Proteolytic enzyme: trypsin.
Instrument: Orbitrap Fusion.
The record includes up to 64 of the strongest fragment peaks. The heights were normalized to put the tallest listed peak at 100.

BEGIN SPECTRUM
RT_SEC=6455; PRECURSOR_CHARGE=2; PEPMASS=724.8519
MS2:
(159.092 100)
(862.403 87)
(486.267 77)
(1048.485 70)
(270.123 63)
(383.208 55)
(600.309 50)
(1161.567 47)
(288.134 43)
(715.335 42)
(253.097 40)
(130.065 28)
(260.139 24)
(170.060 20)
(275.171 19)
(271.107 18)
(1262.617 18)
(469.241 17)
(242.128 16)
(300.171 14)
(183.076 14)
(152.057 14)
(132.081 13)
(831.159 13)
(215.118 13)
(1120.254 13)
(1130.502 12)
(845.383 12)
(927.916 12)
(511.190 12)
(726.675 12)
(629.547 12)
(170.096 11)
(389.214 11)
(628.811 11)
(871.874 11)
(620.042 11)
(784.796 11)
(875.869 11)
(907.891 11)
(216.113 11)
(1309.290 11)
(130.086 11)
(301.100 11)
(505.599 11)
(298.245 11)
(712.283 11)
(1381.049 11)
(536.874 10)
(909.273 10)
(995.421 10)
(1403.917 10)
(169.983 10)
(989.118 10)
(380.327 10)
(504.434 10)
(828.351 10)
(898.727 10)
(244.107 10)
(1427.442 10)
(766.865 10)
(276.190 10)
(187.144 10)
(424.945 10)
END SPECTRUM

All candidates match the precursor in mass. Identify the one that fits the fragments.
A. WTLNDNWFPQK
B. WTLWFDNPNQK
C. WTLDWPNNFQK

B

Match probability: 99%
Assignments: 130.086 (y1-NH3); 159.092 (immonium W); 260.139 (a2); 270.123 (b2-H2O); 275.171 (y2); 288.134 (b2); 300.171 (int(LW)); 383.208 (b3-H2O); 389.214 (y3); 469.241 (y4-NH3); 486.267 (y4); 600.309 (y5); 715.335 (y6); 845.383 (y7-NH3); 862.403 (y7); 1048.485 (y8); 1161.567 (y9); 1262.617 (y10)